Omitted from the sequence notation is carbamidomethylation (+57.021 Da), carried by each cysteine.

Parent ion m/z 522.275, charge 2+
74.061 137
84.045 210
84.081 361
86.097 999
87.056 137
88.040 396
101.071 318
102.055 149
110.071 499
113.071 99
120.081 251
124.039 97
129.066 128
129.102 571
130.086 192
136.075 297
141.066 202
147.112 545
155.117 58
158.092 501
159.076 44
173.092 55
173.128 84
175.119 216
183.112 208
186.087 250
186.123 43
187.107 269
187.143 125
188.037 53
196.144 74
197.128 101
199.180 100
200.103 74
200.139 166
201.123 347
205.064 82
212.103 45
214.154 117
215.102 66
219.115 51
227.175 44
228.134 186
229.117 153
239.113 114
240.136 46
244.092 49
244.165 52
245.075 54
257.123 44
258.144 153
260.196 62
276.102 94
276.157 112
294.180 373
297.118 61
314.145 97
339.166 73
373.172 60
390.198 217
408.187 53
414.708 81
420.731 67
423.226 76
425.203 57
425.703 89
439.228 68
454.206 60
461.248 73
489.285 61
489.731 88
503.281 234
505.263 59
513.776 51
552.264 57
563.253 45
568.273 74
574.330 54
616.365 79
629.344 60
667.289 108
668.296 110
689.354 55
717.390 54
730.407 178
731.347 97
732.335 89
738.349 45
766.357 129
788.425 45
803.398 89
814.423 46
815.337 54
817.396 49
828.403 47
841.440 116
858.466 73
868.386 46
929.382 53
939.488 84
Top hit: NAQNILNEK
Confidence: strong
Other contenders: none
Chemical formula: C43H74N14O16
Matched intensity: 41%
Bonds covered: 7 of 8
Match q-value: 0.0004
Protein: Nebulin isoform X1 (neb, A0AC58GGB3)
Peak annotations:
ion	m/z
y1	147.112
y2	276.157
y3	390.198
y4	503.281
y5	616.365
y6	730.407
y7	858.466
b2	186.087
b3	314.145
y1-H2O	129.102
y1-NH3	130.086
y2-H2O	258.144
y3-NH3	373.172
y7-NH3	841.440
y7-H2O 2+	420.731
b3-NH3	297.118
a1	87.056
a2	158.092
imm(E-H2O)	84.045
imm(K-NH3)	84.081
imm(L/I)	86.097
imm(Q)	101.071
imm(E)	102.055
Probably co-isolated: AGM(ox)VDEFEK, 2+, precursor 521.23. Ions: b2 129.066, b3 276.102, y3 423.226, y4 552.264, y5 667.289, y6 766.357

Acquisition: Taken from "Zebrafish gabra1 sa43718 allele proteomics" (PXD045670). The sample under study is from Danio rerio. Sample details: material: whole brain homogenate. Protease for the digest: trypsin. Acquired on Q Exactive.